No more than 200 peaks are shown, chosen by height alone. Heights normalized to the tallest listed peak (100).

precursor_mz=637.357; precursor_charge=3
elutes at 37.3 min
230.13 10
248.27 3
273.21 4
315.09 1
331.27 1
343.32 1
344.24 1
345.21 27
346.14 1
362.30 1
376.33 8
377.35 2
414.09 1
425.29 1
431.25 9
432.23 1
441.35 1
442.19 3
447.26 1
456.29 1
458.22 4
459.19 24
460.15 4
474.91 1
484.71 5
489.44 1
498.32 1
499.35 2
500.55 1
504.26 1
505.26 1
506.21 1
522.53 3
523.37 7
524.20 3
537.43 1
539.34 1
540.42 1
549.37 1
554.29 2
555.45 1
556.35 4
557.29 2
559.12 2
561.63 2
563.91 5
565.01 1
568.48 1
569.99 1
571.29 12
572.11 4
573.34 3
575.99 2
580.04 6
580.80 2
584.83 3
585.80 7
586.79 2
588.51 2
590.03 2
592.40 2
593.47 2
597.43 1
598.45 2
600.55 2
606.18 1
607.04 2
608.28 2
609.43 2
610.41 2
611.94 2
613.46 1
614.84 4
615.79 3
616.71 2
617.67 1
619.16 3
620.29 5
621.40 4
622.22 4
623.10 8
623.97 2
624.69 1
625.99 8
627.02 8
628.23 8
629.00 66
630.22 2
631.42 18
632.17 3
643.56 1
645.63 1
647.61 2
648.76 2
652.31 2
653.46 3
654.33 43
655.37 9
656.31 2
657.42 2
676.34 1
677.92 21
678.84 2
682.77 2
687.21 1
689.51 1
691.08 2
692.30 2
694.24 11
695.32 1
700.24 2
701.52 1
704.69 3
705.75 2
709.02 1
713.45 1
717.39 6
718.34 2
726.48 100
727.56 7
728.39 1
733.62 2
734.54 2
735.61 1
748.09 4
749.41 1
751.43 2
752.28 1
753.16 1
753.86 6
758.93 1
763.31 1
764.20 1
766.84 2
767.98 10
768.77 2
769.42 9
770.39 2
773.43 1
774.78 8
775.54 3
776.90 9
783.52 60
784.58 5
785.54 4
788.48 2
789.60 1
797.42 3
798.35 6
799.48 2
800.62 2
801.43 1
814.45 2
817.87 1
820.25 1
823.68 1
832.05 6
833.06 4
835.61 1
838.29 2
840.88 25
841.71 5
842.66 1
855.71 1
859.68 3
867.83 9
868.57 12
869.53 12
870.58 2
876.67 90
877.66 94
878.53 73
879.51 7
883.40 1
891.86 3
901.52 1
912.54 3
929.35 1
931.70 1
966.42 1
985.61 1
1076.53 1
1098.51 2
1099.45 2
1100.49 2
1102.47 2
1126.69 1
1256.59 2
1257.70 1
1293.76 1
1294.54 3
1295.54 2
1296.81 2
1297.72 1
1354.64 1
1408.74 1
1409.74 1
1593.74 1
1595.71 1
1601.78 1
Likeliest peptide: (tmt)-DNPPMK(tmt)DMFK(tmt), 99%
Chemical formula: C77[13C]12H143N16[15N]3O22S2 | Share of listed intensity explained: 41% | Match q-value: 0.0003 | Source protein: Exocyst complex component 8 (Exoc8, Q6PGF7) | Location: 234-243 | Organism: Mus musculus | Precursor neutral mass: 1909.049 Da | Order taken from the database: none
Peak assignments: b2++ (230.13), b1 (345.21), y1 (376.33), y1 13C (377.35), a2 (431.25), b2-NH3 (442.19), b2 (459.19), b2 13C (460.15), y2 (523.37), y2 13C (524.20), b3 (556.35), b3 13C (557.29), y5++ (563.91), b6++ (571.29), b7++ (629.00), precursor-H2O+++ (631.42), b4 (653.46), y3 (654.33), y3 13C (655.37), y7++ (677.92), b8++ (694.24), y8++ (726.48), b9++ (767.98), y4 (769.42), y4 13C (770.39), y9-H2O++ or y9-NH3++ (774.78), y9++ (783.52), b7 (1256.59)

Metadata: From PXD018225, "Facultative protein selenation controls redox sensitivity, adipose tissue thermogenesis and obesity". The sample analysed here came from Mus musculus. Proteins were subjected to digestion with trypsin. Spectra were acquired by CID fragmentation; the instrument was LTQ Orbitrap Velos. Fragment tolerance: 0.5 m/z.